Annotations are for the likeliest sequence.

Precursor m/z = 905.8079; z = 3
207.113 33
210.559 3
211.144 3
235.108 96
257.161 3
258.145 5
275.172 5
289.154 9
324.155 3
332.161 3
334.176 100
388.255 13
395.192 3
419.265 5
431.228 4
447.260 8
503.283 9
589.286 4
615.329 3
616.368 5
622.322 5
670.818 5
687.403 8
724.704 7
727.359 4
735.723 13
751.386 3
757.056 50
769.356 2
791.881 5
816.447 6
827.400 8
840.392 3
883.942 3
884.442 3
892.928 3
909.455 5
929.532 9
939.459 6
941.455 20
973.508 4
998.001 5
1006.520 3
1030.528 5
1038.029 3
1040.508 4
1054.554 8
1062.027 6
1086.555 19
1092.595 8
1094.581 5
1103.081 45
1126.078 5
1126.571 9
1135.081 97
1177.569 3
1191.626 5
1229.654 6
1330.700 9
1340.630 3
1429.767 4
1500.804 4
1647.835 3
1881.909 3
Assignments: a2 (207.11); LP internal (211.14); b2 (235.11); y2-H2O (257.16); y2-NH3 (258.15); y2 (275.17); PPE internal (324.16); b3 (334.18); y3 (388.26); PPEA internal (395.19); a4 (419.27); b4 (447.26); y4 (503.28); y10++ (615.33); y5 (616.37); PPEANL internal (622.32); y6 (687.40); y7 (816.45); y8 (929.53); y17++ (973.51); y18++ (1038.03); y19-CH4SO++ (1054.55); y19++ (1086.56); y9 (1092.60); y20-CH4SO++ (1103.08); y20-H2O++ (1126.08); y20-NH3++ (1126.57); y20++ (1135.08); y21++ (1191.63); y10 (1229.65); y11 (1330.70); y12 (1429.77); y13 (1500.80); y14 (1647.84)
Sequences that fit:
* AYVLPPEANLM(ox)AVTHYLEALDLQK	firm
Error: +1.1 ppm | Backbone bonds with an ion: 19 of 23 | Protein: Uptake hydrogenase large subunit (hoxG, P31891) | Protein positions: 191-214 | Taxon: Cupriavidus necator | Measured neutral mass: 2714.402 Da | Residues the ladder does not order: A1-Y2, A8-L10, Q23-K24

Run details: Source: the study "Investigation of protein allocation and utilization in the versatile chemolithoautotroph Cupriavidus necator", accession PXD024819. The material is from Cupriavidus necator H16. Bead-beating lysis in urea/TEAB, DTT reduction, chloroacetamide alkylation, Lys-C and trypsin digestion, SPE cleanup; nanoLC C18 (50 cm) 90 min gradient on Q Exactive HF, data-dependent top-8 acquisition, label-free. Sample details: strain: H16 (DSM 428); genome: GCA_000009285.2; material: whole cells; setting: chemostat steady state; medium: minimal medium, ammonium limitation (fructose carbon source); dilution rate: 0.20 per hour. Protease: trypsin. Fragmentation by HCD; spectra measured on Q Exactive HF.